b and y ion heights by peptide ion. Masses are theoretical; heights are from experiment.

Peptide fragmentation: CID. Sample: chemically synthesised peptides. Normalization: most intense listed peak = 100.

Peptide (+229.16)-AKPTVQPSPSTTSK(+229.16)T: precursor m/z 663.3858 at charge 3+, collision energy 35
363.7392; 6.0 = b5^2 / 383.7290; 4.0 = y5^2 / 427.7685; 51.0 = b6^2 / 429.3023; 15.0 = b2 / 475.7714; 36.0 = y7^2 / 477.3234; 10.0 = y2 /
519.2875; 2.0 = y8^2 / 519.8109; 32.0 = b8^2 / 526.3550; 2.0 = b3 / 564.3555; 9.0 = y3 / 568.3373; 100.0 = b9^2 / 611.8533; 10.0 = b10^2 /
627.4027; 11.0 = b4 / 631.8431; 54.0 = y10^2 / 681.3773; 1.0 = y11^2 / 712.9009; 7.0 = b12^2 / 726.4711; 17.0 = b5 / 756.4170; 4.0 = b13^2 /
766.4508; 5.0 = y5 / 780.4276; 15.0 = y13^2 / 853.4828; 6.0 = y6 / 854.5297; 58.0 = b6 / 950.5356; 22.0 = y7 / 951.5825; 10.0 = b7 /
1037.5676; 3.0 = y8 / 1038.6145; 11.0 = b8 / 1134.6204; 27.0 = y9 / 1135.6672; 15.0 = b9 / 1262.6790; 1.0 = y10

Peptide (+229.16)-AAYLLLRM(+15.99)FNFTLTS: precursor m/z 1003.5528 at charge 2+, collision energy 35
301.2073; 9.1 = b1 / 372.2444; 18.2 = b2 / 421.2293; 3.0 = y4 / 515.8342; 12.1 = b7^2 / 535.3077; 39.4 = b3 / 568.2977; 3.0 = y5 /
589.3519; 3.0 = b8^2 / 648.3918; 45.5 = b4 / 662.8861; 6.1 = b9^2 / 679.8605; 3.0 = y11^2 / 682.3406; 12.1 = y6 / 719.9075; 9.1 = b10^2 /
761.4759; 100.0 = b5 / 793.4418; 84.9 = b11^2 / 874.5599; 48.5 = b6 / 951.0314; 75.8 = b14^2 / 976.4445; 15.1 = y8 / 1030.6610; 33.3 = b7 /
1132.5455; 21.2 = y9 / 1177.6964; 6.1 = b8 / 1245.6296; 15.1 = y10 / 1324.7649; 18.2 = b9 / 1358.7137; 15.1 = y11 / 1438.8079; 12.1 = b10 /
1471.7977; 9.1 = y12 / 1585.8762; 12.1 = b11 / 1634.8611; 6.1 = y13 / 1686.9240; 6.1 = b12 / 1705.8982; 6.1 = y14

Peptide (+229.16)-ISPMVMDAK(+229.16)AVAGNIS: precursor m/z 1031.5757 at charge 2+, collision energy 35
343.2543; 6.0 = b1 / 430.2863; 7.0 = b2 / 530.3217; 1.0 = y9^2 / 560.3038; 1.0 = y6 / 631.3409; 3.0 = y7 / 658.3796; 6.0 = b4 /
702.8895; 5.0 = y12^2 / 716.4088; 13.0 = b9^2 / 751.9274; 16.0 = b10^2 / 757.4479; 7.0 = b5 / 768.4098; 2.0 = y13^2 / 801.4616; 28.0 = b11^2 /
816.9362; 3.0 = y14^2 / 836.9802; 25.0 = b12^2 / 860.4522; 7.0 = y15^2 / 865.4909; 12.0 = b13^2 / 888.4885; 10.0 = b6 / 922.5123; 44.0 = b14^2 /
979.0544; 73.0 = b15^2 / 988.5989; 12.0 = y8 / 1003.5154; 100.0 = b7 / 1059.6360; 18.0 = y9 / 1074.5525; 4.0 = b8 / 1174.6630; 5.0 = y10 /
1305.7034; 6.0 = y11 / 1404.7719; 4.0 = y12 / 1431.8104; 2.0 = b9 / 1502.8475; 2.0 = b10 / 1535.8123; 1.0 = y13 / 1601.9159; 1.0 = b11 /
1632.8651; 7.0 = y14 / 1719.8971; 7.0 = y15

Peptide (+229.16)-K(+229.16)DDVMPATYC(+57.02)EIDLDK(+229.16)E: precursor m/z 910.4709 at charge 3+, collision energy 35
351.7312; 11.0 = b2^2 / 409.2446; 57.0 = b3^2 / 458.7788; 11.0 = b4^2 / 505.3183; 51.0 = y2 / 524.2991; 50.0 = b5^2 / 545.7951; 2.0 = y7^2 /
572.8254; 12.0 = b6^2 / 587.4281; 4.0 = b1 / 608.3440; 28.0 = b7^2 / 620.3453; 39.0 = y3 / 625.8104; 2.0 = y8^2 / 658.8679; 18.0 = b8^2 /
702.4550; 12.0 = b2 / 707.3421; 2.0 = y9^2 / 733.4293; 42.0 = y4 / 740.3995; 15.0 = b9^2 / 757.8659; 3.0 = y10^2 / 817.4820; 23.0 = b3 /
820.4149; 29.0 = b10^2 / 841.9109; 19.0 = y12^2 / 848.4563; 76.0 = y5 / 884.9362; 66.0 = b11^2 / 916.5504; 13.0 = b4 / 941.4781; 52.0 = b12^2 /
961.5403; 37.0 = y6 / 998.9916; 100.0 = b13^2 / 1047.5909; 66.0 = b5 / 1055.5337; 39.0 = b14^2 / 1090.5829; 26.0 = y7 / 1113.0471; 52.0 = b15^2 /
1215.6808; 12.0 = b7 / 1250.6135; 30.0 = y8 / 1316.7284; 6.0 = b8 / 1413.6769; 13.0 = y9 / 1479.7917; 5.0 = b9 / 1514.7246; 7.0 = y10 /
1585.7617; 2.0 = y11 / 1682.8145; 10.0 = y12 / 1813.8550; 1.0 = y13 / 1912.9233; 4.0 = y14

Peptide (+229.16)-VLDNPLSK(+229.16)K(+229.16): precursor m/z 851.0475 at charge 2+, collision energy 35
329.2386; 15.0 = b1 / 376.2757; 10.0 = y1 / 442.3227; 13.0 = b2 / 467.3285; 1.0 = y4^2 / 515.8549; 10.0 = y5^2 / 557.3496; 100.0 = b3 /
572.8763; 87.0 = y6^2 / 630.3898; 5.0 = y7^2 / 663.4133; 8.0 = b8^2 / 671.3926; 26.0 = b4 / 686.9318; 18.0 = y8^2 / 733.5336; 10.0 = y2 /
768.4453; 4.0 = b5 / 820.5657; 19.0 = y3 / 881.5294; 6.0 = b6 / 933.6497; 5.0 = y4 / 968.5614; 4.0 = b7 / 1030.7025; 40.0 = y5 /
1144.7454; 95.0 = y6 / 1259.7723; 17.0 = y7 / 1325.8193; 5.0 = b8 / 1372.8564; 19.0 = y8

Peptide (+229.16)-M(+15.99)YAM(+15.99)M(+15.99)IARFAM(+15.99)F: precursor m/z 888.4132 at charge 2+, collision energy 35
313.1216; 12.0 = y2 / 377.2056; 12.0 = b1 / 384.1588; 2.0 = y3 / 531.2272; 5.0 = y4 / 540.2689; 8.0 = b2 / 583.2638; 4.0 = y9^2 /
611.3060; 13.0 = b3 / 618.7823; 3.0 = y10^2 / 623.3032; 16.0 = b8^2 / 687.3283; 17.0 = y5 / 696.8374; 9.0 = b9^2 / 700.3140; 24.0 = y11^2 /
732.3560; 41.0 = b10^2 / 758.3414; 23.0 = b4 / 805.8737; 100.0 = b11^2 / 871.4495; 22.0 = y7 / 905.3768; 2.0 = b5 / 1018.4609; 10.0 = b6 /
1089.4980; 11.0 = b7 / 1165.5203; 6.0 = y9 / 1236.5574; 4.0 = y10 / 1245.5991; 5.0 = b8 / 1392.6676; 2.0 = b9 / 1399.6207; 21.0 = y11 /
1463.7047; 6.0 = b10

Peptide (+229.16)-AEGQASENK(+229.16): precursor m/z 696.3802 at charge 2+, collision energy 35
301.2073; 29.0 = b1 / 353.7003; 1.0 = y4^2 / 376.2757; 33.0 = y1 / 430.2499; 74.0 = b2 / 453.2481; 4.0 = y6^2 / 481.7589; 10.0 = y7^2 /
487.2714; 23.0 = b3 / 490.3187; 65.0 = y2 / 546.2802; 3.0 = y8^2 / 615.3300; 70.0 = b4 / 619.3613; 37.0 = y3 / 686.3671; 35.0 = b5 /
706.3933; 51.0 = y4 / 773.3991; 19.0 = b6 / 777.4304; 63.0 = y5 / 902.4417; 56.0 = b7 / 905.4890; 12.0 = y6 / 962.5104; 100.0 = y7 /
1016.4846; 27.0 = b8 / 1091.5530; 32.0 = y8

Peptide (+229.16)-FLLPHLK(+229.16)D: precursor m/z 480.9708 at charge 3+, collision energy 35
371.2265; 9.3 = y4^2 / 377.2386; 2.3 = b1 / 419.2628; 93.0 = b5^2 / 419.7528; 79.1 = y5^2 / 490.3227; 19.8 = b2 / 491.3027; 65.1 = y2 /
603.4067; 98.9 = b3 / 604.3867; 100.0 = y3 / 700.4595; 14.0 = b4 / 741.4457; 15.1 = y4 / 837.5184; 4.7 = b5 / 838.4984; 4.7 = y5